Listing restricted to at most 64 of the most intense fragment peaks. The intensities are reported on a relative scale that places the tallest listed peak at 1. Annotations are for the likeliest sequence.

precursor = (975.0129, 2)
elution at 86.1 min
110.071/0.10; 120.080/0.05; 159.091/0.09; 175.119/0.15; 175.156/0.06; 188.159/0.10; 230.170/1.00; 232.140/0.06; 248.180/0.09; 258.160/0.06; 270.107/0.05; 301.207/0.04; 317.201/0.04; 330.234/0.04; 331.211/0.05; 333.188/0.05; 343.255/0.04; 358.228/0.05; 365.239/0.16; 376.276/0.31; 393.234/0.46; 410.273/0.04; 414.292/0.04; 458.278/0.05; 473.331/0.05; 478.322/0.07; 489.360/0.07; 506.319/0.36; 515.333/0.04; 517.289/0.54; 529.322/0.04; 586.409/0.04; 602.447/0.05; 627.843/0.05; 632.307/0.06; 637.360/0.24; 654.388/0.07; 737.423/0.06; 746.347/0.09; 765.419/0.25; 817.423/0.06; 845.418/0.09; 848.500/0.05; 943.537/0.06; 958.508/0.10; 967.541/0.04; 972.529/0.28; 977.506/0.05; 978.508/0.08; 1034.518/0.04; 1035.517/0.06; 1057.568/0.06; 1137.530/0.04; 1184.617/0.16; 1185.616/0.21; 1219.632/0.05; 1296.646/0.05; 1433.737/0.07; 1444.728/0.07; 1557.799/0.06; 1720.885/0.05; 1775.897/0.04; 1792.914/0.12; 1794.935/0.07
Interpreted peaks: {"y1 +R": 175.119, "y2 +G": 232.140, "y3 +V": 331.211, "y4 +W": 517.289, "y9": 972.529, "y11 +PD": 1184.617, "b1 +[TMT6plex]-Y": 393.234, "b2 +L": 506.319, "b3 +M": 637.360, "b4 +Q": 765.419, "b6 +PD": 977.506, "b7 +G": 1034.518, "a1": 365.239, "a2": 478.322, "a4": 737.423, "PDG internal": 270.107, "imm. W": 159.091, "cleaved tag": 230.170, "y11 M+1": 1185.616}
Putative peptide: [TMT6plex]-YLMQPDGLAVDWVGR
Estimated probability: 0.99
Other candidates: none
Modified residues: a TMT 6/10/11-plex tag on the N-terminus
Theoretical neutral mass: 1948.0080 Da
Explained intensity: 59%
Bonds covered: 10 of 14
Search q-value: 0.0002
Observed mass: 1948.011 Da
Residues whose order the peaks leave open: P5-D6, L8-D11

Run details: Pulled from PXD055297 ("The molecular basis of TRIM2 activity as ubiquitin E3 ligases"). Species listed for the study: Homo sapiens and Mus musculus. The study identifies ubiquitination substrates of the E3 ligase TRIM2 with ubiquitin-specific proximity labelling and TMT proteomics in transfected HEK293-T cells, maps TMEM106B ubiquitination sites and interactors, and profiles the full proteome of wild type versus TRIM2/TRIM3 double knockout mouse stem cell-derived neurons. Sample conditions: method: TMT isobaric labelling, high pH reversed-phase fractionation, nanoLC-MS/MS DDA; fraction: fraction 3. Digested with trypsin. Peptides were fragmented with HCD.